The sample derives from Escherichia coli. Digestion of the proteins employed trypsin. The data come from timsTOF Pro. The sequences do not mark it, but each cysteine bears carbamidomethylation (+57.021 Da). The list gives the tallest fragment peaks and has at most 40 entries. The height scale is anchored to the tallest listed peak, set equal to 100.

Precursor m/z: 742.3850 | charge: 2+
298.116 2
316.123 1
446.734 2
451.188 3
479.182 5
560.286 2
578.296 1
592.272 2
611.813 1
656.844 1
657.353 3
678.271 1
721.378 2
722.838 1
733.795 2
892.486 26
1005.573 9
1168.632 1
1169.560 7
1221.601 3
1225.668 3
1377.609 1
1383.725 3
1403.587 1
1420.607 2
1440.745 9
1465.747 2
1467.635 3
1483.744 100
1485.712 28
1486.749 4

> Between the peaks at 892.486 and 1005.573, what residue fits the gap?
They sit 113.087 apart, and that matches leucine or isoleucine (L/I) (residue mass 113.084).

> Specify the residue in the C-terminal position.
K, that is, lysine.

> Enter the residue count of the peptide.
A total of 14 residues.

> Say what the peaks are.
y(8) (892.486), y(9) +L (1005.573), y(10) +Y (1168.632), y(11) +G (1225.668), y(12)^2 +S (656.844), y(13) +A (1383.725), b(4) (316.123), b(5) +Y (479.182), b(6) +L (592.272), b(11) (1169.560), b(4)-18 (298.116), precursor (1483.744), int(PEHTL) (578.296)

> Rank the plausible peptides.
[Carbamyl]-GASGYLPEHTLPAK [probable]